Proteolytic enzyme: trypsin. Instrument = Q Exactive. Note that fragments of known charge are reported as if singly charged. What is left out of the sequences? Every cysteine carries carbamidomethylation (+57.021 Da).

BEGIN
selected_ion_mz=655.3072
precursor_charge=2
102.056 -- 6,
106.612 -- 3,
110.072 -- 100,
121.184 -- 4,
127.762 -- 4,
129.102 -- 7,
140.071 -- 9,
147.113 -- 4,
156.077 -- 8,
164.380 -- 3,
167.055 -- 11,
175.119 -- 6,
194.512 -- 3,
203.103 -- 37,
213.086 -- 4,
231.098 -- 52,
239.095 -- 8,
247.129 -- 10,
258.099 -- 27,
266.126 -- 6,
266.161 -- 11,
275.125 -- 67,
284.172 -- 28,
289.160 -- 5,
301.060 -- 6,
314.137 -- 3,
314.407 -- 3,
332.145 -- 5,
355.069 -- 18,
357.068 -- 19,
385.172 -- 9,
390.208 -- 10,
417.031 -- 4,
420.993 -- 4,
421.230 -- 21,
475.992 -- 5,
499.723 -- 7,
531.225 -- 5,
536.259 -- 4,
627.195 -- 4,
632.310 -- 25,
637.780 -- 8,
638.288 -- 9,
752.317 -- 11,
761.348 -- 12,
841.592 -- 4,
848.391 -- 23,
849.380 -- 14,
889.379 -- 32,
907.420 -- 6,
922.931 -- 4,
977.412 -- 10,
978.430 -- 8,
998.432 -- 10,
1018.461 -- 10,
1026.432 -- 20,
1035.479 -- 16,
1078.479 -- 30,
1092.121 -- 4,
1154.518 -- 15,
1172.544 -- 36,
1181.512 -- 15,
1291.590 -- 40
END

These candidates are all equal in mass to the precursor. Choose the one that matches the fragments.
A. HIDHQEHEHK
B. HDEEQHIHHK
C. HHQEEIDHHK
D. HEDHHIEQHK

C; HHQEEIDHHK.

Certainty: firm
Ion assignments: 102.056 -> imm E, 110.072 -> imm H, 129.102 -> y1-H2O, 147.113 -> y1, 247.129 -> a2, 266.126 -> int HQ, 266.161 -> y2-H2O, 275.125 -> b2, 284.172 -> y2, 385.172 -> b3-H2O, 421.230 -> y3, 536.259 -> y4, 632.310 -> y5-NH3, 761.348 -> y6-NH3, 889.379 -> b7, 907.420 -> y7, 1018.461 -> y8-NH3, 1026.432 -> b8, 1035.479 -> y8, 1154.518 -> y9-H2O, 1172.544 -> y9